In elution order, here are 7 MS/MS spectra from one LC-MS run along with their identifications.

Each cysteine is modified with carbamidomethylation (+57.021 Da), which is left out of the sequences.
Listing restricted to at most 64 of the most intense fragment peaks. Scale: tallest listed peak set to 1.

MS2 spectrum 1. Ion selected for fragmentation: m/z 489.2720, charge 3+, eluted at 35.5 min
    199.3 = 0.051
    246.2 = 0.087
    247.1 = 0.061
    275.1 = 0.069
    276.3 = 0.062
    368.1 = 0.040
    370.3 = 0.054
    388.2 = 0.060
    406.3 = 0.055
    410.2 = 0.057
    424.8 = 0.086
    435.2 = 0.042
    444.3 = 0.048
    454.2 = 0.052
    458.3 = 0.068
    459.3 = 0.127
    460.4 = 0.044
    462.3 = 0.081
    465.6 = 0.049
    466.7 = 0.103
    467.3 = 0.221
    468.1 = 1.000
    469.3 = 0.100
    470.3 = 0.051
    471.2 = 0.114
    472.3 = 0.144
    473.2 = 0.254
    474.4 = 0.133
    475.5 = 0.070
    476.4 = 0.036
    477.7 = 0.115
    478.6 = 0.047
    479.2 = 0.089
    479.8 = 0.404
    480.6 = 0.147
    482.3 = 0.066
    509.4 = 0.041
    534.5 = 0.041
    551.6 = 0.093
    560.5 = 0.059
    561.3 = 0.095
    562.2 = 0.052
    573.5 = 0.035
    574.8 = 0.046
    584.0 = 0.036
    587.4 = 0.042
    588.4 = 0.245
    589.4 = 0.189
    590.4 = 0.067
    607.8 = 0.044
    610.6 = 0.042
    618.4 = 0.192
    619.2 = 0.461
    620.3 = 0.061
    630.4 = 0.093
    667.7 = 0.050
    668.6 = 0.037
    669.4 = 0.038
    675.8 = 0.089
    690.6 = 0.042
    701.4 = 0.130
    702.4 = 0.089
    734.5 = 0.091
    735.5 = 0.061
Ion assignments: y4 459.3, y4 isotope 460.4, b4 472.3, y5 587.4, b5 619.2, b5 isotope 620.3, y6 734.5
Call: RAPM(ox)FIFKPQSK 90%
Modifications: oxidation on M4
Calculated mass: 1464.7911 Da
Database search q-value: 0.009
Precursor neutral mass: 1464.794 Da

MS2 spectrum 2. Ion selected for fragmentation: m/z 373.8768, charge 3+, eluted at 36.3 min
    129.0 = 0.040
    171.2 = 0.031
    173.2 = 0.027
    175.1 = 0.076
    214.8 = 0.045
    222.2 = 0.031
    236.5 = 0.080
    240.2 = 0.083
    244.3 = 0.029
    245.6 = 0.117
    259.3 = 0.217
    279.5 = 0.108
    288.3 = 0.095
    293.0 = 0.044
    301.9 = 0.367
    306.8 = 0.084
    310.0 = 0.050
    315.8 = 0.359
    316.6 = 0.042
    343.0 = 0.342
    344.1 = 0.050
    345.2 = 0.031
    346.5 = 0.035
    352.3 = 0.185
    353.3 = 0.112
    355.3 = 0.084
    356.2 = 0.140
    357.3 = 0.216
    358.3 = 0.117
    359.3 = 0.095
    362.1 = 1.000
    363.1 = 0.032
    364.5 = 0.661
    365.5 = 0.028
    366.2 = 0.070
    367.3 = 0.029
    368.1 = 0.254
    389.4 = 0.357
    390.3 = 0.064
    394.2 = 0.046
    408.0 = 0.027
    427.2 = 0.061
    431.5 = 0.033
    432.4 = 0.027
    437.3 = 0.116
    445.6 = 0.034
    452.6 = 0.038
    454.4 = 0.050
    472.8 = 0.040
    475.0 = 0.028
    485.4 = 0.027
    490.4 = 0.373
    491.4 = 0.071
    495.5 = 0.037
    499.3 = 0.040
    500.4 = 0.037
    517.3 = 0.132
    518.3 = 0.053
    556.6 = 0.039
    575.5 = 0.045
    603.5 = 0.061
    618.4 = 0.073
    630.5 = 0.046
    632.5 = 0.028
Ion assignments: y4++ 245.6, y2 288.3, b5-H2O++ 306.8, b5++ 315.8, b6-H2O++ or y6-H2O++ 357.3, prec-H2O+++ 368.1, y3 389.4, y3 isotope 390.3, y4 490.4, y4 isotope 491.4, y5 618.4, b5 630.5
Call: EMQIKTTLR 95%
Modifications: none
Calculated mass: 1118.6118 Da
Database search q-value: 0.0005
Precursor neutral mass: 1118.609 Da

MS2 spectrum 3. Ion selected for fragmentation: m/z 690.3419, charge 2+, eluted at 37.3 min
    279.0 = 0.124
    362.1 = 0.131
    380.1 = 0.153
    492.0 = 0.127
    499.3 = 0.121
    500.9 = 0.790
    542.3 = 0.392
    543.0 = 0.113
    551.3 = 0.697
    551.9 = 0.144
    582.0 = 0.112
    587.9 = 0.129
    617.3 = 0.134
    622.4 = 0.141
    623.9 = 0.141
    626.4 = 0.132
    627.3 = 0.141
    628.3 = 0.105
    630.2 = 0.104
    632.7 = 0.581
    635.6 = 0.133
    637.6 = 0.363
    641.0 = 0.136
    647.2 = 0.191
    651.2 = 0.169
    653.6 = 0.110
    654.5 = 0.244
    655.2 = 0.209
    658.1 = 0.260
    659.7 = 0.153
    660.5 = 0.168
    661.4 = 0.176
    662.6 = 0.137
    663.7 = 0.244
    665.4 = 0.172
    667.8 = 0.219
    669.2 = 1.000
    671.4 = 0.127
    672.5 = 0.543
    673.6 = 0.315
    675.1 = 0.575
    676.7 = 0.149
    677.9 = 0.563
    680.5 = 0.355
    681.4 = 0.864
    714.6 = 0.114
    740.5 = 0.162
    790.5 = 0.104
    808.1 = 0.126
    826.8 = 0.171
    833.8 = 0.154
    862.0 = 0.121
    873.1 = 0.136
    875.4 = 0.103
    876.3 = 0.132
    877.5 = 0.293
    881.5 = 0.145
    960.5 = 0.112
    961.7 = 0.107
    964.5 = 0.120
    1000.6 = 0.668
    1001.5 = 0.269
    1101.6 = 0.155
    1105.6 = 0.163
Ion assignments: b2 279.0, y3 or b3-H2O 362.1, b3 380.1, y4 499.3, y8++ 500.9, y9++ 551.3, y5 627.3, prec-H2O++ 681.4, y6 740.5, b7 881.5, y8 1000.6, y8 isotope 1001.5, y9 1101.6, b9 1105.6
Call: FMTPYIQHSQK 99%
Modifications: none
Calculated mass: 1378.6704 Da
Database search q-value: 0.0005
Precursor neutral mass: 1378.669 Da

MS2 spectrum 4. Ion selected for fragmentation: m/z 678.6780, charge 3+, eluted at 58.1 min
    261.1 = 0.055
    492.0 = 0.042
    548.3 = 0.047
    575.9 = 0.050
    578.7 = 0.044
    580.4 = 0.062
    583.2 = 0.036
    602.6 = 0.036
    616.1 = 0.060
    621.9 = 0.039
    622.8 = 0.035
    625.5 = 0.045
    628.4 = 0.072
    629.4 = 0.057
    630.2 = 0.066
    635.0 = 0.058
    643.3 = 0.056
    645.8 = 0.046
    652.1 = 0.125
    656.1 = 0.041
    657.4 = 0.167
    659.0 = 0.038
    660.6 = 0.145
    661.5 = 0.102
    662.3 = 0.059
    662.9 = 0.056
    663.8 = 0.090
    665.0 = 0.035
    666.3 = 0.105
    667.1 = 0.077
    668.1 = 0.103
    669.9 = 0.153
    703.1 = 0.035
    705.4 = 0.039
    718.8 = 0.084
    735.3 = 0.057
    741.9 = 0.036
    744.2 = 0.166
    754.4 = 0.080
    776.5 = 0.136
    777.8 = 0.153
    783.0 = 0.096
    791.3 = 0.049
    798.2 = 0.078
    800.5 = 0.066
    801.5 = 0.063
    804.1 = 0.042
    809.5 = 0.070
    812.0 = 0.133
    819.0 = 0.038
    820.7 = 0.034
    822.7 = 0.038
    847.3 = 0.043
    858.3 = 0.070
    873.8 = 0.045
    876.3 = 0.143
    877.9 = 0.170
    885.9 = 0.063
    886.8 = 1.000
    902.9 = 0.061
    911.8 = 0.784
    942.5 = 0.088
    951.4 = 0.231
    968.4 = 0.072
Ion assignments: y10++ 575.9, b11++ 580.4, y11++ 625.5, y6 705.4, y13++ 718.8, y14++ 754.4, y7 776.5, b15-H2O++ 777.8, y16++ 876.3, b17-H2O++ 877.9, b17++ 886.8, y17++ 911.8
Call: VLAEDAGEVKFVAENAESR 99%
Modifications: none
Calculated mass: 2033.0065 Da
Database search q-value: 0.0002
Precursor neutral mass: 2033.012 Da

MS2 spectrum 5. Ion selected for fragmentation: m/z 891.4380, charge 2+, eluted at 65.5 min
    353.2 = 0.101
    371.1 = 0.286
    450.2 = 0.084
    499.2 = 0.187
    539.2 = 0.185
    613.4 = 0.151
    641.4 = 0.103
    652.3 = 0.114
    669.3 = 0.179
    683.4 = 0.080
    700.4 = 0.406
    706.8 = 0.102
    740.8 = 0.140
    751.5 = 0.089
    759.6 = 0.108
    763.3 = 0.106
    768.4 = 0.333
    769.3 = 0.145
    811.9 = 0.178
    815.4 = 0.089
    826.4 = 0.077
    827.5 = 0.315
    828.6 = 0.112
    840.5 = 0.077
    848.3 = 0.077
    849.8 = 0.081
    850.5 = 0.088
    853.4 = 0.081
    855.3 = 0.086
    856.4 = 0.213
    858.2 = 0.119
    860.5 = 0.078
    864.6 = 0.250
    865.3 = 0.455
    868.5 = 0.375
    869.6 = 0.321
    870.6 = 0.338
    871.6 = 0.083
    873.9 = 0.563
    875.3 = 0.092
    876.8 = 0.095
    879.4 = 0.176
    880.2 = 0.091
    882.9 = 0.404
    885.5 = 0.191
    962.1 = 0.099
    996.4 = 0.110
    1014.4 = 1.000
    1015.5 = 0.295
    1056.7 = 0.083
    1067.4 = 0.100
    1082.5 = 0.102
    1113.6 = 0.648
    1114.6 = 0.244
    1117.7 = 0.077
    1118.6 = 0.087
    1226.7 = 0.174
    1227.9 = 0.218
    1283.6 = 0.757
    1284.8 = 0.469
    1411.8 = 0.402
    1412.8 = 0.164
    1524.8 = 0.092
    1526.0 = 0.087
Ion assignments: b3-H2O 353.2, b3 371.1, y3 450.2, b4 499.2, b5-NH3 539.2, y4 613.4, a6 641.4, b6-NH3 652.3, b6 669.3, y5-NH3 683.4, y5 700.4, b7-NH3 751.5, b7 768.4, b7 isotope 769.3, b8-H2O 879.4, b8-H2O isotope 880.2, prec-H2O++ 882.9, y7 885.5, y8 1014.4, y8 isotope 1015.5, b10 1082.5, y9 1113.6, y9 isotope 1114.6, y10 1226.7, y11 1283.6, y11 isotope 1284.8, y12 1411.8, y12 isotope 1412.8, y13 1524.8, y13 isotope 1526.0
Call: CPIQGLVEGQSYQFR 99%
Modifications: only the fixed ones
Calculated mass: 1780.8567 Da
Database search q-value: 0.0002
Precursor neutral mass: 1780.861 Da

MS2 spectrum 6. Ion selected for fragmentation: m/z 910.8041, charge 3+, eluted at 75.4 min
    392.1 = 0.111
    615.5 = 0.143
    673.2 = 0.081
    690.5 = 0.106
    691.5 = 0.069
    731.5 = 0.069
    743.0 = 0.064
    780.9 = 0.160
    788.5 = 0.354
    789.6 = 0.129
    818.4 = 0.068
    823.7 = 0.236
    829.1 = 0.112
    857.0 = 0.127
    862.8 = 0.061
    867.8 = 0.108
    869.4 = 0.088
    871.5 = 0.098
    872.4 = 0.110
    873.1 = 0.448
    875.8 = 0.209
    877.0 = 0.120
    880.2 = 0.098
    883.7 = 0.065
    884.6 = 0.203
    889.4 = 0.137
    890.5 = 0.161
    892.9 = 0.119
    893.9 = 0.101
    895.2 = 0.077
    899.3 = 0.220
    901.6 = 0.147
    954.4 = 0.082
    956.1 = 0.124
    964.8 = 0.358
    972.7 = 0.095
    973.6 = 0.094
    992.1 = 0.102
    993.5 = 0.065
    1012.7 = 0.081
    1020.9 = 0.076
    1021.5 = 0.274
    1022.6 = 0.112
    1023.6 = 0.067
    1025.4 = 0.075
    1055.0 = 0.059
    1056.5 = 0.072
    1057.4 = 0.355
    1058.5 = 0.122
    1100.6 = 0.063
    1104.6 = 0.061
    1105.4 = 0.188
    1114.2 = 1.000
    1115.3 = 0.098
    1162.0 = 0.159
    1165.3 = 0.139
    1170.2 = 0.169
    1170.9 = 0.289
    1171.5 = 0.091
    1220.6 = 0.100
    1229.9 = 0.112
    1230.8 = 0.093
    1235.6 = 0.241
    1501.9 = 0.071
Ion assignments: b3 392.1, y11++ 615.5, b6-NH3 or y12++ 673.2, b6 690.5, y6 731.5, y7 788.5, y7 isotope 789.6, y22+++ 823.7, y15++ or y23+++ 872.4, b15++ 880.2, y8-H2O 883.7, a8 889.4, y8 901.6, y17++ 964.8, y9 972.7, y18++ 1021.5, y19++ 1056.5, y10 1100.6, y20-H2O++ 1104.6, y21++ 1170.2, b13 1501.9
Call: DFELNALNARIEDEQALGSQLQKK 99%
Modifications: none
Calculated mass: 2729.3984 Da
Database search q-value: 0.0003
Precursor neutral mass: 2729.390 Da

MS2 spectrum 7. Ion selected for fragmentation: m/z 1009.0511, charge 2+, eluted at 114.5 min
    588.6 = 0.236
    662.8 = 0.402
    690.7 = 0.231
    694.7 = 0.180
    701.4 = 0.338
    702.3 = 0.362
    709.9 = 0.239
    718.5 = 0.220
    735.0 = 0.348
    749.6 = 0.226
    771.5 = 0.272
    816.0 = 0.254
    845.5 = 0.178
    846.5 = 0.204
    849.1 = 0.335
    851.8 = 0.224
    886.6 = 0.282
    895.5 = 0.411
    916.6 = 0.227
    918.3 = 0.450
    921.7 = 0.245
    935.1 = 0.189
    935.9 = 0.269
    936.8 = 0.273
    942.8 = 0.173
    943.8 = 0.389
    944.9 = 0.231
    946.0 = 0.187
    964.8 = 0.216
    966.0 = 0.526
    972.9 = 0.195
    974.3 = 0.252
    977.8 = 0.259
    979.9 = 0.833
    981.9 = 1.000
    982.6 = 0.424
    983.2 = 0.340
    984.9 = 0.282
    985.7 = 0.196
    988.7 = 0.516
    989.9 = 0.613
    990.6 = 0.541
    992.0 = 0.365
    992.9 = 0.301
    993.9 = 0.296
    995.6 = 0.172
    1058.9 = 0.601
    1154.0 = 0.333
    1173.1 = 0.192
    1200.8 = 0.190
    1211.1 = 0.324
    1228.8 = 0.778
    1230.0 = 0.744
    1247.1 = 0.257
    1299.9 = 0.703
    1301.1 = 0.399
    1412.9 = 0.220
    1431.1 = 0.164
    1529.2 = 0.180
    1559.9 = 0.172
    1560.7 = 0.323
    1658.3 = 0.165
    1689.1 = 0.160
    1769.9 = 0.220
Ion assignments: y5 588.6, b6-NH3 or y6 701.4, b6 718.5, b7-H2O or y14-H2O++ 771.5, b8 846.5, y16++ 895.5, y8 943.8, y8 isotope 944.9, y9 1058.9, y11 1228.8, y11 isotope 1230.0, y12 1299.9, y12 isotope 1301.1, y13-H2O 1412.9, y13 1431.1, y14 1559.9, y15 1689.1, b16 1769.9
Call: NLTEEMAGLDEIIVKLTK 99%
Modifications: none
Calculated mass: 2016.0813 Da
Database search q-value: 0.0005
Precursor neutral mass: 2016.088 Da

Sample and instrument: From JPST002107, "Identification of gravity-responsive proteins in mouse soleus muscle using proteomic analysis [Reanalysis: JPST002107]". Sample origin: Mus musculus. Proteins were digested with trypsin. Acquisition: CID on LTQ Orbitrap Elite. The fragment scans are low resolution (about ±0.5 m/z).